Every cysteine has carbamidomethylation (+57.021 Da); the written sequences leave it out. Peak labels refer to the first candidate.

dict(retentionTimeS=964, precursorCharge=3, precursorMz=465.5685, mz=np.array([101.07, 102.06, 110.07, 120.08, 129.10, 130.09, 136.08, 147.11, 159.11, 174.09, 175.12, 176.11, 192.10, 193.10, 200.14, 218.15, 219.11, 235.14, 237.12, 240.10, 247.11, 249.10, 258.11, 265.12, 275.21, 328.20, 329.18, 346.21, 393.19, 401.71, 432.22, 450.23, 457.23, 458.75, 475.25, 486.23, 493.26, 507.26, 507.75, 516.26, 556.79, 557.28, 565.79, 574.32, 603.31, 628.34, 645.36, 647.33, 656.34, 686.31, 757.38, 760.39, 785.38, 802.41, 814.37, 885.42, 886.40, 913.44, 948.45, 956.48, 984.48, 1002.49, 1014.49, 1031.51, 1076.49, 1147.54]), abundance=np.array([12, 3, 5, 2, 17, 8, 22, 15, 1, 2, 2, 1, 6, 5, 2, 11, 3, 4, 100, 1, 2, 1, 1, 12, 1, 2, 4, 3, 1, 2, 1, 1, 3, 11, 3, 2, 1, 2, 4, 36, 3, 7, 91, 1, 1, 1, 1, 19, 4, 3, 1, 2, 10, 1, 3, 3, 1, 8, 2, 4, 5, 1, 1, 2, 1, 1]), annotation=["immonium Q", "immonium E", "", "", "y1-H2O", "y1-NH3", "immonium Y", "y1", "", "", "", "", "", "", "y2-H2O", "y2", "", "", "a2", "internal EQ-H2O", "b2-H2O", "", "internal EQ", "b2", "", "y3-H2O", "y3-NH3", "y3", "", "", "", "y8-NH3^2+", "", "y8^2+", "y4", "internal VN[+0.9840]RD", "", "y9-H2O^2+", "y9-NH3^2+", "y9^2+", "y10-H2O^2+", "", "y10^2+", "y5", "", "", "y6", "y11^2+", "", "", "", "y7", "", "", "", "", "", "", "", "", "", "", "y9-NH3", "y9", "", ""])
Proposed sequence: TYVN[+0.9840]RDAVEQAK - 90%
Modifications: deamidation on N4 | Elemental formula: C59H95N17O22 | Mass error: -0.1 ppm | Intensity explained: 80% | Bond coverage: 11 of 11 | Taxon: Photorhabdus laumondii | Order taken from the database: none

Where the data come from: The sample derives from Photorhabdus laumondii. Cleavage enzyme: trypsin. Data acquired on Q Exactive.